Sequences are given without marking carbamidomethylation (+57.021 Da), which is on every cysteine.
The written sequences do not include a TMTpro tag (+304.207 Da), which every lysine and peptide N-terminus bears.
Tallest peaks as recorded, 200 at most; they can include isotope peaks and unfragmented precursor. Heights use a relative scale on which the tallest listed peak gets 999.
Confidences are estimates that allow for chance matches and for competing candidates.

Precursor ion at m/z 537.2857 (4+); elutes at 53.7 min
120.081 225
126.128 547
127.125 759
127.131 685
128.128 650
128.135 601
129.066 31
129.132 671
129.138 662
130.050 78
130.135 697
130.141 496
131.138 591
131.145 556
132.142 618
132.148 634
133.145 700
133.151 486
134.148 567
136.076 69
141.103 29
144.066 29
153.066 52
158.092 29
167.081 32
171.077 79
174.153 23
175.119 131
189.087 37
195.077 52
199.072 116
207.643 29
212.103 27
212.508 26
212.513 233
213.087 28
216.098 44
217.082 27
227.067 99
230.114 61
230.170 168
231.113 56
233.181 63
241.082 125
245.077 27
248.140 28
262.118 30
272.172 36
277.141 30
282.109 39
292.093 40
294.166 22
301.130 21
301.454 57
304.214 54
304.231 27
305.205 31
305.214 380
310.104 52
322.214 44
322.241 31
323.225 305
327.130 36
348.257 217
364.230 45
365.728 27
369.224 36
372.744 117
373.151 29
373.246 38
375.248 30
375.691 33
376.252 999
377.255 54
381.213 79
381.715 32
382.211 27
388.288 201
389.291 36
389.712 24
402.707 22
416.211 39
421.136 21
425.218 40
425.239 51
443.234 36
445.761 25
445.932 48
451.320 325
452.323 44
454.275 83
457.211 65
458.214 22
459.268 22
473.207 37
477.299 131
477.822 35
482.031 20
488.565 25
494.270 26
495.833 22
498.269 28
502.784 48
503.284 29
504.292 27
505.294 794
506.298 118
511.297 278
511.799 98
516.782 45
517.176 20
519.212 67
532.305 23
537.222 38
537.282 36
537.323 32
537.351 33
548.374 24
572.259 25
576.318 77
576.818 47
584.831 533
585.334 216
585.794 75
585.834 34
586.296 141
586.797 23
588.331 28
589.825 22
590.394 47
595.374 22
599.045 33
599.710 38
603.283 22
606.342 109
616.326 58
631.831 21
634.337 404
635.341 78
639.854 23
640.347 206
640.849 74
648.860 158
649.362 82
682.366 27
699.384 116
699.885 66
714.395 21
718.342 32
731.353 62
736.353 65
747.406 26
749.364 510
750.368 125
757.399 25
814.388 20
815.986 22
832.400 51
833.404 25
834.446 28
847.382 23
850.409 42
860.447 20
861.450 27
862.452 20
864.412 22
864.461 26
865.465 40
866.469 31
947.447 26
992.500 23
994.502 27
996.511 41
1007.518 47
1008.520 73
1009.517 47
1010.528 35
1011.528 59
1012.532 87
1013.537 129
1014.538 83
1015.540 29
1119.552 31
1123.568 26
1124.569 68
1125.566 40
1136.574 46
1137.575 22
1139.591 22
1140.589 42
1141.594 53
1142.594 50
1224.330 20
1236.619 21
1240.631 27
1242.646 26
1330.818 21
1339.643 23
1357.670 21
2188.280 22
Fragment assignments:
  451.32 y1
  304.21 y2++
  372.74 y3++
  454.28 y4++
  511.30 y5++
  584.83 y6++
  648.86 y7++
  699.38 y8++
  376.25 b1
  505.29 b2
  634.34 b3
  749.36 b4
  850.41 b5
  590.39 y2-NH3
  364.23 y3-NH3++
  445.76 y4-NH3++
  502.78 y5-NH3++
  576.32 y6-NH3++
  640.35 y7-NH3++
  616.33 b3-H2O
  731.35 b4-H2O
  832.40 b5-H2O
  348.26 a1
  477.30 a2
  606.34 a3
  537.28 p++++
  189.09 int DT-CO
  199.07 int DT-H2O
  212.10 int TQ-H2O
  217.08 int DT
  227.07 int ED-H2O
  230.11 int TQ
  245.08 int ED
  262.12 int FN
  294.17 int HR
  301.13 int YH
  120.08 F immonium
  136.08 Y immonium
  305.21 intact tag
  126.13 tag reporter
  127.13 tag reporter
  127.13 tag reporter
  128.13 tag reporter
  128.14 tag reporter
  129.13 tag reporter
  129.14 tag reporter
  130.14 tag reporter
  130.14 tag reporter
  131.14 tag reporter
  131.15 tag reporter
  132.14 tag reporter
  132.15 tag reporter
  133.15 tag reporter
  133.15 tag reporter
  134.15 tag reporter
  373.25 y3++ M+1
  377.26 b1 M+1
  452.32 y1 M+1
  503.28 y5-NH3++ M+1
  506.30 b2 M+1
  511.80 y5++ M+1
  576.82 y6-NH3++ M+1
  585.33 y6++ M+1
  585.83 y6++ M+2
  635.34 b3 M+1
  640.85 y7-NH3++ M+1
  649.36 y7++ M+1
  699.89 y8++ M+1
  750.37 b4 M+1
  833.40 b5-H2O M+1
Match: AEEDTQFNYHRK (0.99)
Modifications: only the fixed ones; Formula: C82[13C]14H146N22[15N]4O29; Precursor error: +1.7 ppm; Share of listed intensity explained: 75%; Bonds covered: 11 of 11; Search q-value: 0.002; From protein: Structural maintenance of chromosomes protein 1A (Smc1a, Q9CU62); Protein positions: 178-189; Organism: Mus musculus

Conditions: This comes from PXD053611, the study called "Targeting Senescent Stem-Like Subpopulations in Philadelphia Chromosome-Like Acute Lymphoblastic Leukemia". In terms of species, the sample is from Mus musculus. Cells were lysed, digested, desalted and labelled with TMT16, then pooled. The pool was separated by high-pH HPLC into 40 fractions concatenated to 20. Phosphopeptides were enriched with TiO2 and analysed on a Q Exactive HF. The protease used was trypsin. Instrument: Q Exactive HF, HCD.